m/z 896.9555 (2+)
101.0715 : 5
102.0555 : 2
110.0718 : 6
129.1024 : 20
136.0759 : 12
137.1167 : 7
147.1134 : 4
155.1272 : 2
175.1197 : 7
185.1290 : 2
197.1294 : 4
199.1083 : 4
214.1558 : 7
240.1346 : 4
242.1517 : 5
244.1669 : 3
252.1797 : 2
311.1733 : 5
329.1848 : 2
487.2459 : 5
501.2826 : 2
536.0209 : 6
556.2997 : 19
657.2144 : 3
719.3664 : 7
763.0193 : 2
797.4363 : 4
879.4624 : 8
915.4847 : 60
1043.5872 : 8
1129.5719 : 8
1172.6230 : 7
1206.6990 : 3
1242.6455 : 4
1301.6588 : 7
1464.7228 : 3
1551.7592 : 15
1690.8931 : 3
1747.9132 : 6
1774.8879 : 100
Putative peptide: QLSYEEKPVYPHFR [0.99]
Molecular formula: C84H121N21O23
Protein: Serine/threonine-protein kinase VRK1 (VRK1, A0A8V0YTL9)
Position in protein: 345-358
Species: Gallus gallus
Stretches of unproven order: Q1-L2, P8-V9, P11-F13
Peak labels: 175.1197 y1, 556.2997 y4, 719.3664 y5, 915.4847 y7, 1043.5872 y8, 1172.6230 y9, 1301.6588 y10, 1464.7228 y11, 1551.7592 y12, 242.1517 b2, 329.1848 b3, 311.1733 b3-H2O, 101.0715 a1, 214.1558 a2, 197.1294 internal PV, 102.0555 Imm-E, 110.0718 Imm-H, 136.0759 Imm-Y

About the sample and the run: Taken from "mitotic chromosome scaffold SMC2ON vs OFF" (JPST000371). In terms of species, the sample is from Gallus gallus. Experimental condition: material: mitotic chromosome scaffold; silac mix: SMC2 on versus SMC2 off. enzyme=trypsin. Instrument of acquisition: LTQ Orbitrap Velos.